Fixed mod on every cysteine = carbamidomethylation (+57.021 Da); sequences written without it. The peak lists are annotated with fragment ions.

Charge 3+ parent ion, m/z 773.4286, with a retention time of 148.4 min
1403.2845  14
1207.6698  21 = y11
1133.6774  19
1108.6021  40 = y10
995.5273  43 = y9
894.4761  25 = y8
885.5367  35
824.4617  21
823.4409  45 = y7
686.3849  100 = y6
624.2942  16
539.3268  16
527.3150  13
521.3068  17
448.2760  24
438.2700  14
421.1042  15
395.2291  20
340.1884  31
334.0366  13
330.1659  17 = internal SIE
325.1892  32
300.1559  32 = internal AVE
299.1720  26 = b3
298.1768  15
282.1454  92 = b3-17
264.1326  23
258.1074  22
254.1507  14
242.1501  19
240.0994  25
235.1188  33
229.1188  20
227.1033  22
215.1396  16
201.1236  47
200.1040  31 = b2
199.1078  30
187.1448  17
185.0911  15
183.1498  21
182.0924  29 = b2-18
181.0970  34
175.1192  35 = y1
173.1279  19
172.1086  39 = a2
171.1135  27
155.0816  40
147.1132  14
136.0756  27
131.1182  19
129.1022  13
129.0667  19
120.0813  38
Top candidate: QAVEQISIELVLTAHPTEIAR
Probability: 90%
Also possible: none in contention
Mods: none; Monoisotopic mass: 2317.2642 Da; Error: -0.1 ppm; Bonds covered: 9 of 20; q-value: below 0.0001; Protein match: Phosphoenolpyruvate carboxylase (ppc, B4F183); Species: Proteus mirabilis

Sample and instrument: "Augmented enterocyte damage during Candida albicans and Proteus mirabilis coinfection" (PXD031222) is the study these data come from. The study covers Candida albicans and Proteus mirabilis HI4320. Conditions of this sample: strain: HI4320; medium: KBM cell culture medium; treatment: none (unconditioned medium); time: 5 h. Protease used: trypsin. Note that the instrument was Q Exactive HF.